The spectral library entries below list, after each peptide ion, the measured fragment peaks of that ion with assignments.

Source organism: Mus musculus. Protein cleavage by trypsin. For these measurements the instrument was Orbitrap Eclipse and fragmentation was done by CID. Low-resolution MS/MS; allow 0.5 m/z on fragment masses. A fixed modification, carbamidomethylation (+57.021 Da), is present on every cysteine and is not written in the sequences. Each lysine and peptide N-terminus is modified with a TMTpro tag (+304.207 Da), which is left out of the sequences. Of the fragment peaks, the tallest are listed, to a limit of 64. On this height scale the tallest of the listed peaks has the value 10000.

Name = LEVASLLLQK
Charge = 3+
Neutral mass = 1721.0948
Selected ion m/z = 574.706
m/z;height;ion
290.11;132;
346.69;556;y3^2+
388.30;295;
393.73;110;
394.93;163;
403.16;164;
427.27;154;
450.36;2886;b6-H2O^2+
451.48;3525;y1
453.35;111;
459.36;3059;b6^2+
466.21;118;
468.81;118;
492.96;129;
508.24;116;
509.03;117;
514.93;103;
515.31;404;
515.91;10000;b7^2+
518.15;142;
532.60;153;
539.34;105;
548.32;156;
561.32;742;y2-H2O
562.46;1476;y2-NH3
565.22;237;
636.28;369;b9^2+
675.46;233;y3-NH3
692.47;950;y3
692.95;126;
717.38;142;
786.45;287;b5-H2O
788.52;104;
804.51;261;b5
805.54;314;y4
917.59;807;b6
1030.71;726;b7
1031.65;117;b7 M+1
1143.58;114;
Confidence in the match: confident, 98%

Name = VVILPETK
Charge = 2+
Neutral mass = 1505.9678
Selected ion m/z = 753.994
m/z;height;ion
305.26;373;
376.34;895;a1
404.35;3362;b1
451.29;939;y1
503.38;2922;b2
523.48;169;
538.42;398;
539.31;196;
552.48;1494;y2
589.05;177;
616.55;4939;b3
630.81;218;
681.39;271;y3
682.84;192;
689.20;508;
701.53;351;a4
712.00;352;
716.13;201;
718.94;1218;
721.89;208;
723.47;201;
727.98;641;
729.66;8345;b4
731.19;371;
732.01;258;
733.03;1398;
734.25;250;
736.08;220;
736.98;189;
738.26;326;
738.95;201;
741.91;176;
744.99;437;precursor-H2O^2+
760.59;238;y4-H2O
777.42;275;
778.50;10000;y4
779.51;854;y4 M+1
804.55;238;
805.38;184;
838.48;189;
861.42;433;
862.27;204;
891.59;4116;y5
892.57;258;y5 M+1
943.48;177;
955.59;933;b6
984.73;323;
1004.56;3049;y6
1005.55;428;y6 M+1
1033.15;402;
1056.70;426;b7
1103.67;4380;y7
1104.64;706;y7 M+1
1202.84;327;
1275.77;428;
1277.70;442;
1345.83;446;
1346.87;4324;
1347.90;806;
1348.75;310;
1349.82;689;
1350.80;876;
1351.78;1445;
1352.76;861;
Confidence in the match: confident, 99%

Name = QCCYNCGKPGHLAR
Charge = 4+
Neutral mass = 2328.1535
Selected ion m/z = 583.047
m/z;height;ion
246.10;364;
248.63;298;
260.12;305;
286.16;985;
297.22;559;
305.61;1415;
325.84;2778;y6^2+
331.76;564;
359.29;531;
377.32;289;
388.35;892;
413.06;379;
413.55;346;
433.56;2450;b1
472.10;587;
490.43;629;
493.44;344;
496.51;448;y4
524.49;350;
526.48;648;
541.81;634;
547.95;362;
551.42;291;
553.44;383;y5
555.04;670;
556.30;1776;
560.72;864;
569.85;336;
570.71;3545;y8^2+
574.62;1173;
593.53;895;b2
595.70;499;
596.34;381;
632.97;875;
650.65;10000;y6 or y9^2+
651.99;349;
652.44;444;
657.86;1422;b11^3+
662.31;1073;
663.41;357;
690.11;299;
695.68;1663;b12^3+
699.04;826;
707.36;3306;y10^2+
708.01;2693;
713.11;685;
718.14;345;
719.32;1621;b13^3+
723.91;1422;
725.51;934;a3
747.43;315;
753.44;2175;b3
754.39;619;b3 M+1
764.48;436;
780.37;525;
781.09;487;
789.25;2729;y11^2+
832.25;1091;
840.73;4646;b8^2+
860.56;283;
868.97;341;
916.48;751;b4
917.45;431;b4 M+1
1030.54;446;b5
Confidence in the match: confident, 99%

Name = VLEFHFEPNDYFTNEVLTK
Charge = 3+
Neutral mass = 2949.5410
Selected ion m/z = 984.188
m/z;height;ion
451.46;4668;y1
465.82;940;b5^2+
490.77;2374;
552.44;2617;y2
553.44;1078;y2 M+1
603.78;1338;b7^2+
604.56;894;
626.49;986;
665.42;5259;y3
666.44;1938;y3 M+1
668.54;1938;
726.63;1027;
764.57;3579;y4
767.10;6084;b10^2+
793.49;2050;b4
848.39;3618;b11^2+
854.06;1219;
867.57;1184;
871.41;1345;
872.93;2028;y12^2+
880.68;1401;
891.68;2241;
892.56;1721;
907.87;1584;
922.20;4819;b12^2+
930.49;1008;b5
935.59;1070;
948.59;3198;
949.44;880;
964.14;1677;
966.39;878;
967.55;1317;
972.46;2240;b13^2+
1007.48;1210;
1008.16;1560;
1022.78;979;
1029.75;2671;b14^2+
1035.63;1538;
1077.52;994;b6
1080.30;2206;
1085.34;1858;
1094.18;10000;b15^2+
1095.38;1146;
1108.62;1827;y7
1109.52;878;y7 M+1
1141.68;1525;
1143.51;8530;b16^2+
1144.05;5547;
1144.80;1548;
1200.17;8662;b17^2+
1201.01;1691;
1206.64;5557;b7
1207.64;920;b7 M+1
1241.56;4019;b18-H2O^2+
1250.23;6992;
1251.26;1098;
1255.61;1129;y8
1256.71;1083;y8 M+1
1360.88;1165;
1395.70;5215;
1397.22;1172;
1418.86;3389;y9
1451.97;1074;
1744.98;1359;y12
Confidence in the match: confident, 99%